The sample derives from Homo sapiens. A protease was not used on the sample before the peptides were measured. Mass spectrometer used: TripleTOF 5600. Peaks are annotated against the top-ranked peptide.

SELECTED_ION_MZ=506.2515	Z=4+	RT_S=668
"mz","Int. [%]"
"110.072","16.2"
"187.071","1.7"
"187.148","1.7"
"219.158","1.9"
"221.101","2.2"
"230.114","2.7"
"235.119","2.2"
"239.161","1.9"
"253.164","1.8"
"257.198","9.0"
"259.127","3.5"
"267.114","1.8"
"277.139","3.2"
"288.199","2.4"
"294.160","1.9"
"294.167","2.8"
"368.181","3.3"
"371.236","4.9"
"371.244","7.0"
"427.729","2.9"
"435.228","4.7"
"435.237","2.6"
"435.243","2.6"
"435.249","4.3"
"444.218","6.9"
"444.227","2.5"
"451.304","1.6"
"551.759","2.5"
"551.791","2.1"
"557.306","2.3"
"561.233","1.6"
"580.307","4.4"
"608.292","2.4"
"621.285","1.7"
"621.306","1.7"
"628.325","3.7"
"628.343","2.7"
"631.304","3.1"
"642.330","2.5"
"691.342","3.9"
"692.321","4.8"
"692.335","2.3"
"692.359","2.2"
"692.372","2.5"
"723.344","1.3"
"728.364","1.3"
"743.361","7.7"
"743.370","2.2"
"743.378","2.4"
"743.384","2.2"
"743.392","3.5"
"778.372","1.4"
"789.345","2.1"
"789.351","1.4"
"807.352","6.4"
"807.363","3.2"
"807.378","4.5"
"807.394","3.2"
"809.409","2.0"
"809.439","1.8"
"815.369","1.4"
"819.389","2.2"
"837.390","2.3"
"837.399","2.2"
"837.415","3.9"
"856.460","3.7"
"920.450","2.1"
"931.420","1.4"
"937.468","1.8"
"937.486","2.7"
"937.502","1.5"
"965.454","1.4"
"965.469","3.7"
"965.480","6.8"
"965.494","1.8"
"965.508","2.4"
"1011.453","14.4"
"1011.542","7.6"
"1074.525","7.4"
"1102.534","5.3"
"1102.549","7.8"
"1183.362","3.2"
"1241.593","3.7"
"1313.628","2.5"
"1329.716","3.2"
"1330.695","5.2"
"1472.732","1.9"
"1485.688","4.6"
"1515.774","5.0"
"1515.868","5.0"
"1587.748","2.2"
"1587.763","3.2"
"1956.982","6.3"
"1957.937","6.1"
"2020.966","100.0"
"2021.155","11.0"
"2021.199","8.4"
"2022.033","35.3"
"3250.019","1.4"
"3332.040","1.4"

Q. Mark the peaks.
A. y(3) at 435.237; y(5) at 621.306; y(6) at 692.335; y(7) at 807.363; y(8) at 920.450; y(11) at 1313.628; b(2) at 294.167; b(6) at 837.415; b(7) at 965.469; b(8) at 1102.534; b(8)(2+) at 551.759; b(8)(3+) at 368.181; b(10)(3+) at 444.218; b(12) at 1472.732; b(13) at 1587.748; y(5)-CH4SO at 557.306; y(6)-CH4SO at 628.343; y(7)-CH4SO at 743.370; y(7)-H2O at 789.351; b(2)-NH3 at 277.139; b(5)-H2O at 691.342; b(5)-NH3 at 692.321; b(6)-H2O at 819.389; imm H at 110.072

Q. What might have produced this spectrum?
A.
1. HRQWTQQHLDAADLRM[Oxidation]: 99%

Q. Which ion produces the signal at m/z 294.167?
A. What appears at m/z 294.167 is b(2), namely the first 2 residues (HR), charge 1+.

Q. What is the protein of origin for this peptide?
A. Neurogenic locus notch homolog protein 1 (NOTCH1, P46531), residues 1840 to 1855.

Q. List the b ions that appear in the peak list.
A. b2, b6, b7, b8, b10, b12 and b13.